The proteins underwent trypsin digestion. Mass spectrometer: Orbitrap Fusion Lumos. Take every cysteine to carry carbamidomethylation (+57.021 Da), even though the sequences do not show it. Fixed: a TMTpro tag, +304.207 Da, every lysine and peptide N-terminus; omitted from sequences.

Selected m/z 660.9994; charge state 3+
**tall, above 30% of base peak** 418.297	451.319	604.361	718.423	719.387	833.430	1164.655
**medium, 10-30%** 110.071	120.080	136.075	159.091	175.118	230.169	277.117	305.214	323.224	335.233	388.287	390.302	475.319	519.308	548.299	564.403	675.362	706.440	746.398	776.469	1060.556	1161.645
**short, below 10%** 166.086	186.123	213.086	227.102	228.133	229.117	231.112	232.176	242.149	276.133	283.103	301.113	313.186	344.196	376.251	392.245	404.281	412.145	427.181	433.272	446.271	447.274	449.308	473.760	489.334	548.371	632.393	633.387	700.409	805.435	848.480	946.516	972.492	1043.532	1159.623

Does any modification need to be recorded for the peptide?
No, nothing to report.

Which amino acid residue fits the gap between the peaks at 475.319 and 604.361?
Here the gap is 129.042, a match for glutamate (E) with its residue mass of 129.043.

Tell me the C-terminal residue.
Phenylalanine, written F.

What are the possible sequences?
LGEDNINVVEGNEQF
Confidence in the match: very high

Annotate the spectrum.
833.430 b5, 604.361 b3, 418.297 b1, 719.387 b4, 305.214 intact tag, 120.080 imm. F, 1060.556 b7, 475.319 b2, 390.302 a1, 277.117 y2-NH3, 166.086 y1, 805.435 a5, 946.516 b6, 1159.623 b8, 301.113 int(EGN), 1043.532 b7-NH3, 283.103 int(EGN-H2O), 276.133 y2-H2O, 313.186 int(NVV)

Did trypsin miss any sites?
None were missed.

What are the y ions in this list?
y1.